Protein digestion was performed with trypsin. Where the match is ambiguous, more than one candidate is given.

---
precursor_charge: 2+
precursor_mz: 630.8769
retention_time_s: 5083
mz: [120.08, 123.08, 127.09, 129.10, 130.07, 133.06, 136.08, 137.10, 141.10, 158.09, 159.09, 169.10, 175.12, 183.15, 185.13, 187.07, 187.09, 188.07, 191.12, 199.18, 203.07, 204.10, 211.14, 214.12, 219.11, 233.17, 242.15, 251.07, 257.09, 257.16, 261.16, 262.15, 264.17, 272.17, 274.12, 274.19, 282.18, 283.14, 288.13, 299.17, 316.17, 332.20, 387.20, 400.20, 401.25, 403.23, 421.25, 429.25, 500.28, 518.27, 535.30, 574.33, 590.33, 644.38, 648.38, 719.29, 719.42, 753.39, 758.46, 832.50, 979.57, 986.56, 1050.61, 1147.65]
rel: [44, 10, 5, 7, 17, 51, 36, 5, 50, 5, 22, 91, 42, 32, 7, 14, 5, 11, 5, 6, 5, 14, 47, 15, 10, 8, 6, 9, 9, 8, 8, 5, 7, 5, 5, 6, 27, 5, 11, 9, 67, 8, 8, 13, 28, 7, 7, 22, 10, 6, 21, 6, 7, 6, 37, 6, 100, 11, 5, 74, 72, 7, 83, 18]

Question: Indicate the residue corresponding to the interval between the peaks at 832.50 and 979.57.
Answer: The gap equals 147.07 and corresponds to phenylalanine (F), which has a residue mass of 147.07.

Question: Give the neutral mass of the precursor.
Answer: 1259.739 Da, calculated as (m/z − 1.00728) × 2.

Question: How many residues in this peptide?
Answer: Residue count: 11.

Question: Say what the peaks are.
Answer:
mz,ion
175.12,y1
274.19,y2
421.25,y3
535.30,y4
648.38,y5
719.42,y6
832.50,y7
979.57,y8
1050.61,y9
1147.65,y10
574.33,y10++
211.14,b2
282.18,b3
429.25,b4
158.09,y1-NH3
257.16,y2-NH3
518.27,y4-NH3
264.17,b3-H2O
183.15,a2
401.25,a4
141.10,internal PA-CO
169.10,internal PA
185.13,internal LA
191.12,internal AF-CO
219.11,internal AF
233.17,internal FL-CO
261.16,internal FL
299.17,internal AIN
316.17,internal PAF
332.20,internal AFL
403.23,internal AFLA
500.28,internal PAFLA
120.08,imm. F

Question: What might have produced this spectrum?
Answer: LPAFLAINFVR
How sure: almost certain

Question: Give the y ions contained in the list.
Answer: y1, y2, y3, y4, y5, y6, y7, y8, y9 and y10.

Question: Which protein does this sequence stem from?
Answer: ubiquitinyl hydrolase 1 (PTSG_13270, F2URH5, Salpingoeca rosetta), residues 302 to 312.

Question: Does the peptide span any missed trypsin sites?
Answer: There are none.

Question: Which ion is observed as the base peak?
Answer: Ion: y6. m/z: 719.42. Corresponds to the last 6 residues (AINFVR), charge 1+.